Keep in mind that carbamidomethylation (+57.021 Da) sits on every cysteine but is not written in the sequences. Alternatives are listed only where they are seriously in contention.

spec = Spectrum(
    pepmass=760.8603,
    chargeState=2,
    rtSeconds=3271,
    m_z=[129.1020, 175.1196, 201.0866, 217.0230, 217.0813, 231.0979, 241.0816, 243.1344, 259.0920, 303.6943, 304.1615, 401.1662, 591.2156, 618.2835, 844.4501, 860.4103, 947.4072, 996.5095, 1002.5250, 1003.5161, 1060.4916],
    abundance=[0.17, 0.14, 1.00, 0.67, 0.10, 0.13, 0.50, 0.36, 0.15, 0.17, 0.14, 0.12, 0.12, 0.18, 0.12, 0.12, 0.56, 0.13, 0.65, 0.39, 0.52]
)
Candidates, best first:
1. AEM(+15.99)QDDKLIIEEA (90%)
Formula: C63H105N15O26S
Theoretical neutral mass: 1519.7076 Da
Error: -1.0 ppm
Backbone bonds with an ion: 4 of 12
Observed mass: 1519.706 Da
Residues the ladder does not order: A1-E2, M3-D5, D6-L8, I10-A13
Annotation: 201.0866 is b2 | 591.2156 is b5 | 947.4072 is b8 | 1060.4916 is b9

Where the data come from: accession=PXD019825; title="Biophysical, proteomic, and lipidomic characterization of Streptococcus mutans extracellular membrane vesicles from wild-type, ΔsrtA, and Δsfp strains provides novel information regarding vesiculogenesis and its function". The sample was taken from Streptococcus mutans serotype C. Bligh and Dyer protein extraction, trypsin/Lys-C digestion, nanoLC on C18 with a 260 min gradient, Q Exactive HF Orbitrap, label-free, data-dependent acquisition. Recorded for this sample: material: cytoplasmic membrane; medium: Terleckyj defined medium; genotype: sfp deletion. The digestion used trypsin. For these measurements the instrument was Q Exactive HF.